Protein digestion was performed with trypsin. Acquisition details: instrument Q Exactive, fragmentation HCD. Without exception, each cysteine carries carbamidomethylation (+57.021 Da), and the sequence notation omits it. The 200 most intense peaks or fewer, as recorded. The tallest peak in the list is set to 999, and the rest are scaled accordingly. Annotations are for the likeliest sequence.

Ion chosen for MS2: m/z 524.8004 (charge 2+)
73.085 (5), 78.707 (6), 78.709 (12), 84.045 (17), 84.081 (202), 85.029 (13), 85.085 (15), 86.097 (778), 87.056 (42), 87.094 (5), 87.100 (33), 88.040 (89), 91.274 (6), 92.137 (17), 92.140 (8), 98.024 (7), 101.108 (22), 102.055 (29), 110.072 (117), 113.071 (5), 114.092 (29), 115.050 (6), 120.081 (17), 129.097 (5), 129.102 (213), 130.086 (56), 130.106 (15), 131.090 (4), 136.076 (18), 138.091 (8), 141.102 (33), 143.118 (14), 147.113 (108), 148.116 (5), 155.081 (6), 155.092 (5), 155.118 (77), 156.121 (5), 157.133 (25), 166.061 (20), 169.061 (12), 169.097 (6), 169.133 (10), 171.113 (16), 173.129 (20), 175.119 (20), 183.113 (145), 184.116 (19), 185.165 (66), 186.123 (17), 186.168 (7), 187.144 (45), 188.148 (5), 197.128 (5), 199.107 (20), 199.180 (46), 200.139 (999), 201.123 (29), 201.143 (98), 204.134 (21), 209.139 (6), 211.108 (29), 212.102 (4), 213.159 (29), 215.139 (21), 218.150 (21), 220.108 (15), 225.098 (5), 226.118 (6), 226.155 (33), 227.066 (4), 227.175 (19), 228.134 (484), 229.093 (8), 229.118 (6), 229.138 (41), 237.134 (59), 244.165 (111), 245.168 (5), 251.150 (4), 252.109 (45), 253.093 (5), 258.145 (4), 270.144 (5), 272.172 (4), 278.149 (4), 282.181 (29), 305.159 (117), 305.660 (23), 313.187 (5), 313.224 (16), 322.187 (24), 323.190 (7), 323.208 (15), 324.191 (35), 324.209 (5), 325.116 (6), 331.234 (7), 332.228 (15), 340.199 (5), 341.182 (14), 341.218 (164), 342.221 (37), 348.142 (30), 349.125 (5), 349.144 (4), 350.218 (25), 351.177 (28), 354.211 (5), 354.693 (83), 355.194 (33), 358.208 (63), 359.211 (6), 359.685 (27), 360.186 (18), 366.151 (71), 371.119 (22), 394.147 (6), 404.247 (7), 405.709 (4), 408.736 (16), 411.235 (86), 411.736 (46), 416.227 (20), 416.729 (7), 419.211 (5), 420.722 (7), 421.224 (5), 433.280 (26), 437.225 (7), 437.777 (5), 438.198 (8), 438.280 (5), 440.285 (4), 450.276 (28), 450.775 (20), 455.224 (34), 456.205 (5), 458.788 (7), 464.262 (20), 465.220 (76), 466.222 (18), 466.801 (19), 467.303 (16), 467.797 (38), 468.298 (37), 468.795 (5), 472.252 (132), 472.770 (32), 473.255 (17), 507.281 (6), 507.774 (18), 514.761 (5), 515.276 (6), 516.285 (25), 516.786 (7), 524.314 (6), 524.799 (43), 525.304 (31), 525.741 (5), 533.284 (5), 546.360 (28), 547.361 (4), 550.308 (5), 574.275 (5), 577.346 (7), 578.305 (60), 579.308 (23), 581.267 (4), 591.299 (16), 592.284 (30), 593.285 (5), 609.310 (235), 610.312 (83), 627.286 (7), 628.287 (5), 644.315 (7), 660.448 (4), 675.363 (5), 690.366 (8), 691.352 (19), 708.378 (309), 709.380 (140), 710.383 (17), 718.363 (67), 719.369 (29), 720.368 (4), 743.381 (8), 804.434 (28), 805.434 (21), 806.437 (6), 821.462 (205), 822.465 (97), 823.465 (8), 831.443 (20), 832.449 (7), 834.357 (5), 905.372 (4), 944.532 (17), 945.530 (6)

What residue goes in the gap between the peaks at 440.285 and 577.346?
Observed difference: 137.061. Matching residue: histidine (H). Residue mass: 137.059.

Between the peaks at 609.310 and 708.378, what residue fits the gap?
The two peaks differ by 99.068; this matches valine (V), residue mass 99.068.

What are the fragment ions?
  147.113 y1 +K
  244.165 y2 +P
  358.208 y3 +N
  472.252 y4 +N
  609.310 y5 +H
  305.159 y5^2+
  708.378 y6 +V
  354.693 y6^2+
  821.462 y7 +I
  411.235 y7^2+
  228.134 b2 +NL
  341.218 b3 +I
  440.285 b4 +V
  577.346 b5 +H
  129.102 y1-H2O
  130.086 y1-NH3
  226.155 y2-H2O
  340.199 y3-H2O
  341.182 y3-NH3
  455.224 y4-NH3
  592.284 y5-NH3
  691.352 y6-NH3
  804.434 y7-NH3
  211.108 b2-NH3
  323.208 b3-H2O
  324.191 b3-NH3
  87.056 a1
  200.139 a2
  313.224 a3
  516.285 parent-NH3^2+
  524.799 parent^2+
  185.165 int(IV-CO)
  199.180 int(LI-CO)
  209.139 int(VH-CO)
  212.102 int(NP)
  213.159 int(IV)
  227.175 int(LI)
  229.093 int(NN)
  237.134 int(VH)
  252.109 int(HN)
  350.218 int(IVH)
  351.177 int(VHN)
  366.151 int(HNN)
  464.262 int(IVHN)
  465.220 int(VHNN)
  84.081 imm. K-NH3
  86.097 imm. L/I
  101.108 imm. K
  110.072 imm. H
  85.085 imm. K-NH3 M+1
  87.100 imm. L/I M+1
  130.106 y1-H2O M+1
  131.090 y1-NH3 M+1
  148.116 y1 M+1
  186.168 int(IV-CO) M+1
  201.143 a2 M+1
  229.138 b2 M+1
  245.168 y2 M+1
  305.660 y5^2+ M+1
  324.209 b3-H2O M+1
  342.221 b3 M+1
  355.194 y6^2+ M+1
  359.211 y3 M+1
  411.736 y7^2+ M+1
  466.222 int(VHNN) M+1
  473.255 y4 M+1
  516.786 parent-NH3^2+ M+1
  525.304 parent^2+ M+1
  593.285 y5-NH3 M+1
  610.312 y5 M+1
  709.380 y6 M+1
  710.383 y6 M+2
  805.434 y7-NH3 M+1
  806.437 y7-NH3 M+2
  822.465 y7 M+1
  823.465 y7 M+2

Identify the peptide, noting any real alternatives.
  NLIVHNNPK, probability 0.99

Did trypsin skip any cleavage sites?
None were missed.

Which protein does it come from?
non-specific protein-tyrosine kinase (Cthe_1363, A3DF66, Acetivibrio thermocellus), residues 245 to 253.

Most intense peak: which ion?
Assignment for m/z 200.139: a2, i.e. the first 2 residues (NL), charge 1+, minus CO.